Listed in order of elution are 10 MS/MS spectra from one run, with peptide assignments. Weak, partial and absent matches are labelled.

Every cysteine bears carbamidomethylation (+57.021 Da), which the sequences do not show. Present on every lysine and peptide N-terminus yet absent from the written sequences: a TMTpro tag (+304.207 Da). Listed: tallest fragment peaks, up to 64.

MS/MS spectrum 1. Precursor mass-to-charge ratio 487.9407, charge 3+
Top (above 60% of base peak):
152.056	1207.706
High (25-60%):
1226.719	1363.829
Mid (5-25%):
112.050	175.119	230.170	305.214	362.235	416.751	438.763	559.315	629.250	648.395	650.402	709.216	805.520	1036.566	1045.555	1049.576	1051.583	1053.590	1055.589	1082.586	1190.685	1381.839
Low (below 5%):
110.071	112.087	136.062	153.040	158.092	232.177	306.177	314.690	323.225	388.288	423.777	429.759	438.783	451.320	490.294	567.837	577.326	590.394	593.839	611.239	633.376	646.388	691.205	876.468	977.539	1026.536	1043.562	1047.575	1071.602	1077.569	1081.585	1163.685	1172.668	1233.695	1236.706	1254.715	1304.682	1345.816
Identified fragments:
mz,ion
175.119,y1 +R
805.520,y4 +PTK
362.235,b1 +G
490.294,b2 +Q
158.092,y1-NH3
590.394,y2-NH3
1082.586,y6-H2O
559.315,b3-H3PO4
112.087,immonium R-NH3
305.214,whole tag
Suggested sequence: GQS(ph)PTKR
Conf.: 90%
Calculated monoisotopic mass: 1460.7998 Da
Bonds covered: 4 of 6
Neutral mass: 1460.800 Da
Order taken from the database: P4-K6

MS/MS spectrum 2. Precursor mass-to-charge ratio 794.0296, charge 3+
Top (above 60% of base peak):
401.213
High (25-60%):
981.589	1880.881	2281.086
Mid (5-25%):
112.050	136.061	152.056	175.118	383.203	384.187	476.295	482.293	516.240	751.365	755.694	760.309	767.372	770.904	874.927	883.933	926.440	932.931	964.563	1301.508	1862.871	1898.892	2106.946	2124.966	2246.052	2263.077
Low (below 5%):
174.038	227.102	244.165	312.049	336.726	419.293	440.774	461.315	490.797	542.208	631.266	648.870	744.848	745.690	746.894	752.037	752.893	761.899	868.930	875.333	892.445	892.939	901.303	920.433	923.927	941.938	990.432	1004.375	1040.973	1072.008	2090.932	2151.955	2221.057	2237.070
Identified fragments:
mz,ion
175.118,y1 +R
401.213,y3 +PE
516.240,y4 +D
631.266,y5 +D
760.309,y6 +E
875.333,y7 +D
1004.375,y8 +E
1301.508,y11 +PAE
461.315,b1 +R
990.432,b14(2+)
383.203,y3-H2O
384.187,y3-NH3
440.774,b5-H3PO4(2+)
981.589,b6-H3PO4
761.899,b11-H3PO4(2+)
883.933,b13-H3PO4(2+)
227.102,PE internal
542.208,PAEED internal
Suggested sequence: RPRPS(ph)TPAEEDEDDPER
Conf.: 65%
Could also be: RPRPST(ph)PAEEDEDDPER (prob. 35%)
These differ only in where the modification sits.
Neutral mass: 2379.067 Da

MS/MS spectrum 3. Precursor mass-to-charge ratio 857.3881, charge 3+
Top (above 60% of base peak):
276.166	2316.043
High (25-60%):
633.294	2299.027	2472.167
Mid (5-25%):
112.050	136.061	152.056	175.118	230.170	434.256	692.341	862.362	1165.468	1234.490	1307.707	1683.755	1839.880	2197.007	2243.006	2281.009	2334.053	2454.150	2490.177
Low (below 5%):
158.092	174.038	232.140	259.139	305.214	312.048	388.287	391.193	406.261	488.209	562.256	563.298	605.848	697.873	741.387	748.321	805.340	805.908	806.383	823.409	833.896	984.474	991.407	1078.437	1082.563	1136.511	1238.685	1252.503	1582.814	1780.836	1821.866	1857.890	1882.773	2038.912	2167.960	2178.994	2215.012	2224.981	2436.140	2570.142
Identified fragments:
mz,ion
175.118,y1 +R
276.166,y2 +T
391.193,y3 +D
562.256,y5 +GN
633.294,y6 +A
748.321,y7 +D
805.340,y8 +G
862.362,y9 +G
991.407,y10 +E
1078.437,y11 +S
1165.468,y12 +S
434.256,b1 +E
563.298,b2 +E
692.341,b3 +E
806.383,b4 +N
1238.685,b5 +K
158.092,y1-NH3
259.139,y2-NH3
488.209,y4-NH3
1234.490,y13-H3PO4
833.896,y14-H3PO4(2+)
1780.836,y15-H3PO4
2038.912,y17-H3PO4
1307.707,b6-H3PO4
697.873,b7-H3PO4(2+)
741.387,b8-H3PO4(2+)
805.908,b9-H3PO4(2+)
1839.880,b12-H3PO4
984.474,b14-H3PO4(2+)
2197.007,b16-H3PO4
406.261,a1
2570.142,prec
305.214,whole tag
Suggested sequence: EEENKS(ph)SSEGGDAGNDTR
Conf.: 95%
Calculated monoisotopic mass: 2569.1426 Da
Bonds covered: 16 of 17
Neutral mass: 2569.142 Da
Order taken from the database: G14-N15

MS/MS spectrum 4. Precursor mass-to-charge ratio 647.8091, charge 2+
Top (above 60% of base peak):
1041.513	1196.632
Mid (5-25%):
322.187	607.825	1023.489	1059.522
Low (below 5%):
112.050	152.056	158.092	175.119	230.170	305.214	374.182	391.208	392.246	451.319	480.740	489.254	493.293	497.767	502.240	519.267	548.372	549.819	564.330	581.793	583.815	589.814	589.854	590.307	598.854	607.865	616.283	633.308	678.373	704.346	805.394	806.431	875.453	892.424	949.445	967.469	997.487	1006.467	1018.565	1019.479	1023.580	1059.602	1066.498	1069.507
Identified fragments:
mz,ion
175.119,y1 +R
322.187,y2 +F
392.246,b1 +S
493.293,b2 +T
564.330,b3 +A
678.373,b4 +N
806.431,b5 +Q
158.092,y1-NH3
391.208,y3-H3PO4
519.267,y4-H3PO4
633.308,y5-H3PO4
704.346,y6-H3PO4
805.394,y7-H3PO4
875.453,b6-H3PO4
305.214,whole tag
Suggested sequence: STANQS(ph)FR
Conf.: 90%
Calculated monoisotopic mass: 1293.6039 Da
Bonds covered: 7 of 7
Neutral mass: 1293.604 Da
Order taken from the database: none

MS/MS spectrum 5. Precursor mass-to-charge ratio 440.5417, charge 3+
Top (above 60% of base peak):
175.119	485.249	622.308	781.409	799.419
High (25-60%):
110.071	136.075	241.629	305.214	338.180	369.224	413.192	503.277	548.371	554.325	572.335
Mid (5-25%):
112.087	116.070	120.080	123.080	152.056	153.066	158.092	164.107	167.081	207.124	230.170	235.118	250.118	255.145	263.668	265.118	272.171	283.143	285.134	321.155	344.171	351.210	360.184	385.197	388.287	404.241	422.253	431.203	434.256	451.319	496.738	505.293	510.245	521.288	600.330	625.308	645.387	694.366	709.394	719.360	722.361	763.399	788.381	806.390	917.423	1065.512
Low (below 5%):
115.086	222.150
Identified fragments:
mz,ion
175.119,y1 +R
338.180,y2 +Y
485.249,y3 +F
622.308,y4 +H
719.360,y5 +P
360.184,y5(2+)
434.256,b1 +E
158.092,y1-NH3
321.155,y2-NH3
788.381,y6-H3PO4
503.277,b2-H3PO4
600.330,b3-H3PO4
110.071,immonium H
112.087,immonium R-NH3
120.080,immonium F
136.075,immonium Y
305.214,whole tag
Suggested sequence: ES(ph)PHFYR
Conf.: 99%
Calculated monoisotopic mass: 1318.6032 Da
Bonds covered: 6 of 6
Neutral mass: 1318.603 Da
Order taken from the database: none

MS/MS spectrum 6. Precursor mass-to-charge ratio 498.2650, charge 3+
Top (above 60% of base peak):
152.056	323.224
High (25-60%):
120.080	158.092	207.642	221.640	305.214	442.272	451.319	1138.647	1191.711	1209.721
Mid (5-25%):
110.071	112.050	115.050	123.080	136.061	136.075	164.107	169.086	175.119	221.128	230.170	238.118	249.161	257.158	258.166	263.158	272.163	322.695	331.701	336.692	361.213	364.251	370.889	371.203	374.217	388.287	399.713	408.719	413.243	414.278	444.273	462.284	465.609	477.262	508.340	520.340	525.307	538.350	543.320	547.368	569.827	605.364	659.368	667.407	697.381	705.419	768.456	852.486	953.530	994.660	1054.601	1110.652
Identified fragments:
mz,ion
451.319,y1 +K
442.272,b1 +H
221.640,b1(2+)
543.320,b2 +T
272.163,b2(2+)
705.419,y5-H3PO4
852.486,y6-H3PO4
953.530,y7-H3PO4
525.307,b2-H2O
263.158,b2-H2O(2+)
336.692,b3-H2O(2+)
414.278,a1
465.609,prec-H3PO4(3+)
110.071,immonium H
120.080,immonium F
305.214,whole tag
Suggested sequence: HTFGGGT(ph)K
Conf.: 95%
Calculated monoisotopic mass: 1491.7732 Da
Bonds covered: 3 of 7
Neutral mass: 1491.773 Da
Order taken from the database: F3-T7

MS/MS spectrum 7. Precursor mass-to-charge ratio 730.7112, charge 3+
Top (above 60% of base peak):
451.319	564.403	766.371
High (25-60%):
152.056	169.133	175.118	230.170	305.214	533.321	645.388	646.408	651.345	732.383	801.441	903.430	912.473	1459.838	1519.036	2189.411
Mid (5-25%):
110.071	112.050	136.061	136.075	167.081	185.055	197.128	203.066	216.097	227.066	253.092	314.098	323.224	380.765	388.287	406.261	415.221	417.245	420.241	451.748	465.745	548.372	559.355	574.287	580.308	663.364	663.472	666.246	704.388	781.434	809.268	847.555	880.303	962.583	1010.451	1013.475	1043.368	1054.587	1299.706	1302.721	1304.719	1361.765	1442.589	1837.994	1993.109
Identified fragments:
mz,ion
451.319,y1 +K
564.403,y2 +L
663.472,y3 +V
380.765,y4(2+) +P
847.555,y5 +S
962.583,y6 +D
406.261,b1 +T
663.364,b3 +QE
732.383,b4-H3PO4
1010.451,b6-H2O
305.214,whole tag
Suggested sequence: TQES(ph)PTAEDSPVLK
Conf.: 99%
Calculated monoisotopic mass: 2189.1114 Da
Bonds covered: 8 of 13
Neutral mass: 2189.112 Da
Order taken from the database: Q2-E3, S4-E8

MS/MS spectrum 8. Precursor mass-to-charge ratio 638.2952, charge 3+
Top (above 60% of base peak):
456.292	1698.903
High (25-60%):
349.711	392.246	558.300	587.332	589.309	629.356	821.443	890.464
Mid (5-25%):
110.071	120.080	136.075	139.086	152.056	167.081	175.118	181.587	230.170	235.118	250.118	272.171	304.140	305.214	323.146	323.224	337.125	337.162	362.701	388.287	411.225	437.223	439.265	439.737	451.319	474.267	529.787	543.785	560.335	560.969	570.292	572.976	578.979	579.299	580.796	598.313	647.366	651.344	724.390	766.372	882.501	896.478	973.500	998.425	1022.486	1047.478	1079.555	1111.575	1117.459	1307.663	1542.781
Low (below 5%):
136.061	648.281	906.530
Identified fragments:
mz,ion
175.118,y1 +R
456.292,y4 +PAL
587.332,y5 +M
724.390,y6 +H
362.701,y6(2+)
821.443,y7 +P
411.225,y7(2+)
392.246,b1 +S
560.335,b3 +PA
647.366,b4 +S
439.265,y4-NH3
890.464,y8-H3PO4
629.356,b4-H2O
110.071,immonium H
305.214,whole tag
Suggested sequence: SPASPT(ph)S(ph)PHMPALR
Conf.: 50%
Could also be: SPAS(ph)PTS(ph)PHMPALR (prob. 45%)
These differ only in where the modification sits.
Neutral mass: 1911.864 Da

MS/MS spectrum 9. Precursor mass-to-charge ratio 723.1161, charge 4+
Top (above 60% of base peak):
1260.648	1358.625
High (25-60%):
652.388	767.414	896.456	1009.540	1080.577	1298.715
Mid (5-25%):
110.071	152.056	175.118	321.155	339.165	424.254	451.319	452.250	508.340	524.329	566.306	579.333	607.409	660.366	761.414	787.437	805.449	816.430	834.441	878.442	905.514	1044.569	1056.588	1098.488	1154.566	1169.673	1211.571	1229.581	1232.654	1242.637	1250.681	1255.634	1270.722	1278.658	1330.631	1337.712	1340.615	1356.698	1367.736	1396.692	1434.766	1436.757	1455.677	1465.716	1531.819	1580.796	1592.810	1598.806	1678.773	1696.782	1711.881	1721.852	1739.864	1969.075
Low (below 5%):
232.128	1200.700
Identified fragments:
mz,ion
175.118,y1 +R
524.329,y4 +HVL
652.388,y6 +GA
767.414,y7 +D
896.456,y8 +E
1009.540,y9 +L
1080.577,y10 +A
1250.681,y12 +GL
1337.712,y13 +S
1434.766,y14 +P
1531.819,y15 +P
805.449,b4
1229.581,b8
1358.625,b9 +E
1455.677,b10 +P
1696.782,b13 +PSG
878.442,y8-H2O
787.437,b4-H2O
1098.488,b7-H2O
1211.571,b8-H2O
566.306,b8-H3PO4(2+)
1260.648,b9-H3PO4
1340.615,b9-H2O
1598.806,b13-H3PO4
1678.773,b13-H2O
1711.881,b14-H3PO4
1330.631,a9
339.165,PPSG internal
452.250,PPSGL internal
110.071,immonium H
Suggested sequence: RQESGS(ph)SLEPPSGLALEDGAHVLR
Conf.: 70%
Could also be: RQES(ph)GSSLEPPSGLALEDGAHVLR (prob. 15%); RQESGSS(ph)LEPPSGLALEDGAHVLR (prob. 10%)
These differ only in where the modification sits.
Neutral mass: 2888.435 Da

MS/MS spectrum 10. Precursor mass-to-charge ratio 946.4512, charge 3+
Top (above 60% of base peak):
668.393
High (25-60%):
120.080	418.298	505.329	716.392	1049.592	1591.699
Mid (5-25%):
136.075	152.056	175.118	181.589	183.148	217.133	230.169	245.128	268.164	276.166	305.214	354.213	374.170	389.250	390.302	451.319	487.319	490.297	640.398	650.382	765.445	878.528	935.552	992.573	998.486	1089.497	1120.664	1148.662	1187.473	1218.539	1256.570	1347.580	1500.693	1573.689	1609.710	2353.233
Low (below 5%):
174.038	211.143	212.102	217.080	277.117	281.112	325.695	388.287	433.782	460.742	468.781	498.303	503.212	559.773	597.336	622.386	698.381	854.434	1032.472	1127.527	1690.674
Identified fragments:
mz,ion
175.118,y1 +R
276.166,y2 +T
389.250,y3 +L
490.297,y4 +T
716.392,y6 +PE
1187.473,y10
418.298,b1 +L
505.329,b2 +S
668.393,b3 +Y
765.445,b4 +P
878.528,b5 +L
935.552,b6 +G
992.573,b7 +G
1049.592,b8 +G
1148.662,b9 +V
698.381,y6-H2O
1032.472,y9-H3PO4
1089.497,y10-H3PO4
1218.539,y11-H3PO4
1347.580,y12-H3PO4
1591.699,y14-H3PO4
487.319,b2-H2O
650.382,b3-H2O
390.302,a1
640.398,a3
1120.664,a9
183.148,PL-CO internal
211.143,PL internal
217.133,PF-CO internal
245.128,PF internal
268.164,PLG internal
277.117,FE internal
374.170,PFE internal
503.212,PFEE internal
120.080,immonium F
136.075,immonium Y
305.214,whole tag
Suggested sequence: LSYPLGGGVPFEEGSCS(ph)PETLTR
Conf.: 90%
Could also be: LSYPLGGGVPFEEGS(ph)CSPETLTR (prob. 5%)
These differ only in where the modification sits.
Calculated monoisotopic mass: 2836.3315 Da
Bonds covered: 15 of 22
Neutral mass: 2836.332 Da
Order taken from the database: P10-E13, G14-S17, P18-E19

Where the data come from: Species: Mus musculus. Proteins were digested with trypsin. The instrument in this experiment was Orbitrap Fusion Lumos.